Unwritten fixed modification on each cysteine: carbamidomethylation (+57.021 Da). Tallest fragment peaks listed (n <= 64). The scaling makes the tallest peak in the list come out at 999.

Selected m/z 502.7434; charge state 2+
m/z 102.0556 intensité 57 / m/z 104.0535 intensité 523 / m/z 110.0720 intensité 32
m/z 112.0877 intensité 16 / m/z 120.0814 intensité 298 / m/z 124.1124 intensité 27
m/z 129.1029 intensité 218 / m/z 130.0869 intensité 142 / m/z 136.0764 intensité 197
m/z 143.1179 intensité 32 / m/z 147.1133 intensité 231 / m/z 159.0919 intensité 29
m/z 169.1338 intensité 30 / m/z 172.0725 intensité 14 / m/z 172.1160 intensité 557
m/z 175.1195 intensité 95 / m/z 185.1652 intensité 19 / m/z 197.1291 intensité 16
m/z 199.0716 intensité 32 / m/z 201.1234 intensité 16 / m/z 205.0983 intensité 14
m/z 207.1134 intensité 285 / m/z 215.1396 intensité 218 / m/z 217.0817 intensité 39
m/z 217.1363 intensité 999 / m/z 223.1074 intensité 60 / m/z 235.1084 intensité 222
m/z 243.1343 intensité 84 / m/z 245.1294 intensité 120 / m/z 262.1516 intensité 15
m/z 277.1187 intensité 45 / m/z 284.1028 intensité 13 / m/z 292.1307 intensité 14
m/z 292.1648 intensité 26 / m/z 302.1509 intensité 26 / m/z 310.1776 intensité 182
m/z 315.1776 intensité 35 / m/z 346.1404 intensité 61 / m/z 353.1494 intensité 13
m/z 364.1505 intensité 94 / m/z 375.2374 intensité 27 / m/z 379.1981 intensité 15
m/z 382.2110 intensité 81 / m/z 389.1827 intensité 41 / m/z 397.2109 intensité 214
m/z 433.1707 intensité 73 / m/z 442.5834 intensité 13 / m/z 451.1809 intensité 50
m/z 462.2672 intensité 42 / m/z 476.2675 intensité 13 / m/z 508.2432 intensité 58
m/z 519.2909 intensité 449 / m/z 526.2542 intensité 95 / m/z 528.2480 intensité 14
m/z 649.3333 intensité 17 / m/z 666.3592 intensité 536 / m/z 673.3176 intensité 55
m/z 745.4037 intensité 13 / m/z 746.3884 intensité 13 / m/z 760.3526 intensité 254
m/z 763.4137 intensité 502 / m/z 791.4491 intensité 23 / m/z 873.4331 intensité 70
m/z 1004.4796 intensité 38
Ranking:
#1 MLSFESYK (confident)
Calculated mass: 1003.4685 Da
Precursor mass error: +3.8 ppm
Source protein: Tyrosine--tRNA ligase (tyrS, A0A0B7H1I0)
Annotated peaks:
102.0556 → E immonium
104.0535 → M immonium
120.0814 → F immonium
129.1029 → y1-18
130.0869 → y1-17
136.0764 → Y immonium
147.1133 → y1
199.0716 → internal ES-18
201.1234 → internal LS
207.1134 → internal SF-28
217.0817 → internal ES
217.1363 → a2
235.1084 → internal SF
245.1294 → b2
277.1187 → internal FE
292.1648 → y2-18
310.1776 → y2
346.1404 → internal SFE-18
364.1505 → internal SFE
379.1981 → y3-18
397.2109 → y3
451.1809 → internal SFES
508.2432 → y4-18
526.2542 → y4
673.3176 → y5
760.3526 → y6
873.4331 → y7
1004.4796 → precursor
Probable second peptide in the scan: IEPFGSLSR (2+), giving y1 175.1195, b2 243.1343, y2 262.1516, y3 375.2374, y4 462.2672, y5 519.2909, y6 666.3592, y7 763.4137

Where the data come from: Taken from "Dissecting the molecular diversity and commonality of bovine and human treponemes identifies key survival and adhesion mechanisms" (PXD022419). Sample details: material: cell pellet. Enzymatic digestion was performed using trypsin. Tandem mass spectra were obtained on Q Exactive.